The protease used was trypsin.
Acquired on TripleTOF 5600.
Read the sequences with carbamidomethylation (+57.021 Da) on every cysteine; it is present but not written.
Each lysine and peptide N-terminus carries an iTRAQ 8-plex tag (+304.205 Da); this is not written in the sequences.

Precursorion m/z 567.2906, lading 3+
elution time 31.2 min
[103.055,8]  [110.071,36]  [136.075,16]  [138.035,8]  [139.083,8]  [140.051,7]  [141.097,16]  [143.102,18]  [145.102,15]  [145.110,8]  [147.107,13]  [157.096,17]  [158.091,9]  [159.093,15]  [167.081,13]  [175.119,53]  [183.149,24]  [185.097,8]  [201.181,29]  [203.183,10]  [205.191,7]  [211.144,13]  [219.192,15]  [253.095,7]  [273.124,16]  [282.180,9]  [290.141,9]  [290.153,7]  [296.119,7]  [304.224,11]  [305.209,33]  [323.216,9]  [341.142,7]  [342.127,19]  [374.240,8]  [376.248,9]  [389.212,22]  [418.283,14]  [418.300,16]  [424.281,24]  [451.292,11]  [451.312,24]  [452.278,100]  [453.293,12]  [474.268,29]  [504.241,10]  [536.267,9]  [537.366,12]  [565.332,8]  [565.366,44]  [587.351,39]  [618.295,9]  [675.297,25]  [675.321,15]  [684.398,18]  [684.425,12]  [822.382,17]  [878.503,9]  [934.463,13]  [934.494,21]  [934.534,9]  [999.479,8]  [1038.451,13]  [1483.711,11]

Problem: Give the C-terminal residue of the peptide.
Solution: Arginine, symbol R.

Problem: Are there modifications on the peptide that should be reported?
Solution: No reportable modification.

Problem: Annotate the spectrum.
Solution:
m/z 158.091: y1-NH3
m/z 175.119: y1
m/z 273.124: y2-NH3
m/z 290.141: y2
m/z 389.212: y3
m/z 424.281: a1
m/z 452.278: b1
m/z 504.241: y4
m/z 537.366: a2
m/z 565.366: b2
m/z 618.295: y5
m/z 675.297: y6
m/z 822.382: y7
m/z 878.503: b5
m/z 1038.451: y9

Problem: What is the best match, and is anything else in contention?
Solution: FLPSEFGNDVDR - 0.99

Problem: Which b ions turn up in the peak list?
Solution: b1, b2 and b5.

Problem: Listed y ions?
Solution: y1, y2, y3, y4, y5, y6, y7 and y9.

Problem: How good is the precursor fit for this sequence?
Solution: Computed m/z 567.2913, giving -1.2 ppm error.